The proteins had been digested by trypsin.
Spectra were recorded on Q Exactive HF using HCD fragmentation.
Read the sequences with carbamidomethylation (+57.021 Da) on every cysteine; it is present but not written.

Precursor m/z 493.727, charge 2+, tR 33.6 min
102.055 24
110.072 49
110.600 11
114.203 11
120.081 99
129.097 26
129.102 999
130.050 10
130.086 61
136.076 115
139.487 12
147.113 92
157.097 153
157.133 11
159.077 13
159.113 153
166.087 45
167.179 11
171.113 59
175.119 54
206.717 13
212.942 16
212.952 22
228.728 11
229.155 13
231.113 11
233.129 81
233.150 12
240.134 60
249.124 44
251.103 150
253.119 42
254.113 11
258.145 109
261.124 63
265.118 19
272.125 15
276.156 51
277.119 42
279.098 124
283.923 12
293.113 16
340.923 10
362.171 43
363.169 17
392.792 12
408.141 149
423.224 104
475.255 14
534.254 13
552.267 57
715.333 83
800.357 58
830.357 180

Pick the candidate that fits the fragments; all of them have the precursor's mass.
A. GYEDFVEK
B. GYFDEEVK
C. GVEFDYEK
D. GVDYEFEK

D, that is, GVDYEFEK. Matched b and y ions by option: 2 for A, 1 for B, 4 for C and 8 for D.

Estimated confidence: 0.99
What each peak is:
* 102.06 = immonium E
* 120.08 = immonium F
* 129.10 = a(2)
* 130.09 = y(1)-NH3
* 136.08 = immonium Y
* 147.11 = y(1)
* 157.10 = b(2)
* 249.12 = EF-CO internal
* 251.10 = DY-CO internal
* 254.11 = b(3)-H2O
* 258.15 = y(2)-H2O
* 265.12 = YE-CO internal
* 272.13 = b(3)
* 276.16 = y(2)
* 277.12 = EF internal
* 279.10 = DY internal
* 293.11 = YE internal
* 408.14 = DYE internal
* 423.22 = y(3)
* 534.25 = y(4)-H2O
* 552.27 = y(4)
* 715.33 = y(5)
* 830.36 = y(6)